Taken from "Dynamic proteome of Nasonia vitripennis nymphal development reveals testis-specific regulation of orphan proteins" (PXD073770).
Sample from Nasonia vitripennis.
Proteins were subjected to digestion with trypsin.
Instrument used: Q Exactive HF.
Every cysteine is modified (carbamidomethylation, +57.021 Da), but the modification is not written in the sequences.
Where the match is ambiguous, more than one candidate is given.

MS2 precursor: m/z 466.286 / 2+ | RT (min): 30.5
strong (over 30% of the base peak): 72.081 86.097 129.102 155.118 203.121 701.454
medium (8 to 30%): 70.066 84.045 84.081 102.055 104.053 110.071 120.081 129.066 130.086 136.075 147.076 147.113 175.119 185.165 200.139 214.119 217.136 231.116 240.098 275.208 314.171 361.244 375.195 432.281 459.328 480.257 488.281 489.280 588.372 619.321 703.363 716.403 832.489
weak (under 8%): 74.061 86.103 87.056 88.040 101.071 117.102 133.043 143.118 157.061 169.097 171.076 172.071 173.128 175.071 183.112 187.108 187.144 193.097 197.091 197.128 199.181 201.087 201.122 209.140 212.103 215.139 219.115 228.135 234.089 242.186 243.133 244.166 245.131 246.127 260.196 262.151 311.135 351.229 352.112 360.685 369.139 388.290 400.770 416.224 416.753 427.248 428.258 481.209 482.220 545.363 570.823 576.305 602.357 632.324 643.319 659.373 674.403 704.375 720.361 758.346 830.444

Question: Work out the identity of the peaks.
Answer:
mz,ion
72.081,immonium V
86.097,immonium L/I
203.121,a2
129.102,y1-H2O
701.454,y6
147.113,y1
231.116,b2
84.081,immonium K-NH3
104.053,immonium M
84.045,immonium E-H2O
130.086,y1-NH3
588.372,y5
314.171,internal LEA
102.055,immonium E
459.328,y4
275.208,y2
832.489,y7
416.753,y7++
351.229,y6++
388.290,y3

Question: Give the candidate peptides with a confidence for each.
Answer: {"VMLEALKK": "99%"}
Probably co-isolated: VNGGLNLSR (2+, m/z 465.26): y1 175.119, b2 214.119, y2 262.151, y4 489.280, y5 602.357, y7 716.403, y8 830.444